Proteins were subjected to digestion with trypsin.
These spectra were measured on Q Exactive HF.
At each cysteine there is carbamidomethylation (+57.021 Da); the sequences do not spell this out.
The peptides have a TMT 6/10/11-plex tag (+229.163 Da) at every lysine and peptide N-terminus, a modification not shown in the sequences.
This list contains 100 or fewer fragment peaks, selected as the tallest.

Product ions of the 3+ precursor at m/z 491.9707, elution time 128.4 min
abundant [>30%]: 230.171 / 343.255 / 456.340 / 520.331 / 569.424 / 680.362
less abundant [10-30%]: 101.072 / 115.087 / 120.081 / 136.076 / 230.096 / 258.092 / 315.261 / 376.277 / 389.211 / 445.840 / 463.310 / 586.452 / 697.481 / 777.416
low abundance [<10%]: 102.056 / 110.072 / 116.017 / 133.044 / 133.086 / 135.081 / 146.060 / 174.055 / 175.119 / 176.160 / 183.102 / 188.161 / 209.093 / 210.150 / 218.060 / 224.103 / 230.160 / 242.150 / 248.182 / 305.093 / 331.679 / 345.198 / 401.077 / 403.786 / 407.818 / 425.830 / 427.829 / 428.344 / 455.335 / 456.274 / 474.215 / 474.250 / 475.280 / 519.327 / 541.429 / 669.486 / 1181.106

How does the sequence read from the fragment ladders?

The 3+ precursor at m/z 491.9707 corresponds to a neutral mass of 1472.890 Da.

y ions in order from the C-terminus, measured from water plus a proton (19.018):
y1 376.277: +357.259 = K(+229.16)
y2 463.310: +87.033 = S
y3 520.331: +57.021 = G
y4 680.362: +160.031 = C(+57.02)
y5 777.416: +97.054 = P
From the final y ion to the full peptide (MH+): 696.48 = a stretch of undetermined residues

With a proton (1.007) as the starting point, the b ladder from the N-terminus reads:
b1 343.255: +342.248 = L/I with the terminal +229.16
b2 456.340: +113.085 = L/I
b3 569.424: +113.084 = L/I
b4 697.481: +128.057 = Q

Spectrum assigned to IILQPCGSK (calc. 1472.879 Da). These steps cannot tell L from I.

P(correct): 99%
Annotation: 376.277: y1 +K, 463.310: y2 +S, 520.331: y3 +G, 680.362: y4 +C, 777.416: y5 +P, 389.211: y5^2, 343.255: b1 +I, 456.340: b2 +I, 569.424: b3 +L, 697.481: b4 +Q, 331.679: y4-18^2, 315.261: a1, 428.344: a2, 541.429: a3, 669.486: a4, 218.060: int CG, 230.096: int PC-28, 242.150: int LQ, 258.092: int PC, 305.093: int CGS, 101.072: Imm-Q, 133.044: Imm-C(cam), 230.171: tag ion